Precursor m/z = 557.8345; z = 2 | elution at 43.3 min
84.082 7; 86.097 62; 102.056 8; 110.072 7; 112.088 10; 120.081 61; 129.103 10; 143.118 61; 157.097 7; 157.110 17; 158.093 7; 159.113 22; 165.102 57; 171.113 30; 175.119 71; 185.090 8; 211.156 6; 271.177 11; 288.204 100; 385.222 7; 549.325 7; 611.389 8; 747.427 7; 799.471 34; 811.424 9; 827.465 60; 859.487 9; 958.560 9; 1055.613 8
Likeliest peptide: RVELLSELR - 99%
Modified residues: none
Elemental formula: C48H87N15O15
Intensity explained: 58%
Cleavages seen: 6 of 8
Protein match: Excinuclease ABC subunit UvrB (uvrB, A0ACD4BAM0)
Location: 488-496
Order taken from the database: S6-E7
Assignments: Imm-L/I 86.097 | Imm-E 102.056 | Imm-R-NH3 112.088 | y1-H2O 157.110 | y1-NH3 158.093 | y1 175.119 | y2-NH3 271.177 | y2 288.204 | b3 385.222 | p-NH3(2+) 549.325 | b5 611.389 | a7 799.471 | b7 827.465 | y7 859.487 | y8 958.560

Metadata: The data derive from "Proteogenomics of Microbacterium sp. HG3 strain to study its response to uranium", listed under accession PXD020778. Derived from Microbacterium sp. Experimental condition: strain: HG3. The protease here was trypsin. Mass spectrometer used: Q Exactive HF.